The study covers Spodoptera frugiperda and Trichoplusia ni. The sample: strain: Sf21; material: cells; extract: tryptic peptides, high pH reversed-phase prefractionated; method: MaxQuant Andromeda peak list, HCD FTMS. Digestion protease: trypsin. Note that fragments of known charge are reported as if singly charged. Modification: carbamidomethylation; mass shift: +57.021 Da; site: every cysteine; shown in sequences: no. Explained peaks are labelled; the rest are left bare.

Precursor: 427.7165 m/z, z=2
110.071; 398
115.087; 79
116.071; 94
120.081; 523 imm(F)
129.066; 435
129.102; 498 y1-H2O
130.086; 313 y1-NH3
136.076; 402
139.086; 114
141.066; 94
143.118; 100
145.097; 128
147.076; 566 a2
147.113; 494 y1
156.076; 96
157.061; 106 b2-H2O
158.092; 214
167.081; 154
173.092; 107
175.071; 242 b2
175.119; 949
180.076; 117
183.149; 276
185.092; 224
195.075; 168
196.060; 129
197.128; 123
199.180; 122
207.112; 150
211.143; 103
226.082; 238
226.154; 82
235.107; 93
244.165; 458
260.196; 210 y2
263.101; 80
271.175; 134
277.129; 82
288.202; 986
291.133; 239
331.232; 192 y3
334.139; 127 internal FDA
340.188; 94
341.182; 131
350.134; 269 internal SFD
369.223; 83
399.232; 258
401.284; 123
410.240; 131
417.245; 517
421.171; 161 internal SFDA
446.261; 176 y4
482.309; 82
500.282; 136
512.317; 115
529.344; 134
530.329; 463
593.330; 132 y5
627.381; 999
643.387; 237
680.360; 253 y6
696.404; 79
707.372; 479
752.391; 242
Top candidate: SSSFDALK (firm)
Mods: none
Formula: C37H59N9O14
Calculated monoisotopic mass: 853.4181 Da
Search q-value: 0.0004
Precursor neutral mass: 853.418 Da
Termini: one end was not made by the enzyme
Residues the ladder does not order: none